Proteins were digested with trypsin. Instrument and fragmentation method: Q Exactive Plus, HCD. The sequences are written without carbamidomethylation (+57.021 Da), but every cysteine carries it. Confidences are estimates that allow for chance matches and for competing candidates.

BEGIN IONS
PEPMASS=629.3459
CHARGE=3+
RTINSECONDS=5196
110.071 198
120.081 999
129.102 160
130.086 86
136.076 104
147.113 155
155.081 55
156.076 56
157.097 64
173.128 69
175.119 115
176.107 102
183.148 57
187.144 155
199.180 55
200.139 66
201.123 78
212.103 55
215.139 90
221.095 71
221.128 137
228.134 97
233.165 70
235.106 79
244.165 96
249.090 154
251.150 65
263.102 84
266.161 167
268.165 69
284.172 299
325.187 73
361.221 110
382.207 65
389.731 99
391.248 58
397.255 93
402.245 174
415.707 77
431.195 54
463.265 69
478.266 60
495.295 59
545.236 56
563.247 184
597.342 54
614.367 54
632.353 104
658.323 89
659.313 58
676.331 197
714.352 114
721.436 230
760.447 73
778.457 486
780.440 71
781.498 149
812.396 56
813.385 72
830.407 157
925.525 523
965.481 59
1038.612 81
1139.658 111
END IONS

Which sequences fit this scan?
M[Oxidation]TSLNLATIFGPNLLHK
Confidence: confident

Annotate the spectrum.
[(110.07, "H immonium"), (120.08, "F immonium"), (129.10, "y_1-H2O"), (130.09, "y_1-NH3"), (147.11, "y_1"), (155.08, "internal GP"), (173.13, "internal SL-CO"), (187.14, "internal TI-CO"), (200.14, "internal LN-CO"), (201.12, "internal SL"), (212.10, "internal PN"), (215.14, "internal TI"), (221.10, "a_2"), (228.13, "internal LN"), (249.09, "b_2"), (251.15, "internal LH"), (266.16, "y_2-H2O"), (284.17, "y_2"), (325.19, "internal PNL"), (361.22, "y_6²⁺"), (382.21, "internal GPNL"), (389.73, "y_7²⁺"), (397.26, "y_3"), (431.20, "b_4-H2O"), (463.27, "y_8²⁺"), (545.24, "b_5-H2O"), (563.25, "b_5"), (597.34, "y_11-NH3²⁺"), (658.32, "b_6-H2O"), (676.33, "b_6"), (721.44, "y_6"), (778.46, "y_7"), (830.41, "b_8-H2O"), (925.53, "y_8"), (1038.61, "y_9"), (1139.66, "y_10")]

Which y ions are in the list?
y1, y2, y3, y6, y7, y8, y9 and y10.

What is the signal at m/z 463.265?
Peak m/z 463.265 -> y_8²⁺: the last 8 residues (FGPNLLHK), charge 2+.

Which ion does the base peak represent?
The annotation at m/z 120.081 is F immonium, which stands for the immonium ion of phenylalanine.